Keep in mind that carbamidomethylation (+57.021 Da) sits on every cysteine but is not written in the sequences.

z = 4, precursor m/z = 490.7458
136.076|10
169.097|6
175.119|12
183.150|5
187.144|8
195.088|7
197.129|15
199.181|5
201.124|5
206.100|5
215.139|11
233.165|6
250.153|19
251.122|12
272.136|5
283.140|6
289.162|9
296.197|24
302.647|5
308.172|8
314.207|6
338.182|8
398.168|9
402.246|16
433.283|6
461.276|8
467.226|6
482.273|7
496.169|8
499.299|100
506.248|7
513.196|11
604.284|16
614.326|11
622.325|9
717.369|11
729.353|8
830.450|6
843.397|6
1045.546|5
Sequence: MFLGHMPTSQLLHEYR
Match confidence: firm
Lower-ranked matches: nothing close
Modified residues: none; Formula: C88H134N24O23S2; Precursor mass error: +2.3 ppm; Backbone bonds with an ion: 8 of 15; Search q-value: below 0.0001; Precursor neutral mass: 1958.954 Da; Residues the ladder does not order: M1-M6, P7-T8, S9-Q10
Assignments:
136.076	imm. Y
175.119	y1
251.122	a2
302.647	y4^2
308.172	int. LGH
338.182	y2
467.226	y3
604.284	y4
622.325	y10^2
717.369	y5
830.450	y6
1045.546	y8
Probable co-eluting peptide: ITVFPANDDPLNR/3 at m/z 491.26, with b2 215.139, y2 289.162, b3 314.207, y3 402.246, b4 461.276, y4 499.299, y5 614.326, y6 729.353, y7 843.397

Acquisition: For digestion, trypsin was used. The technique used to fragment the peptides was HCD.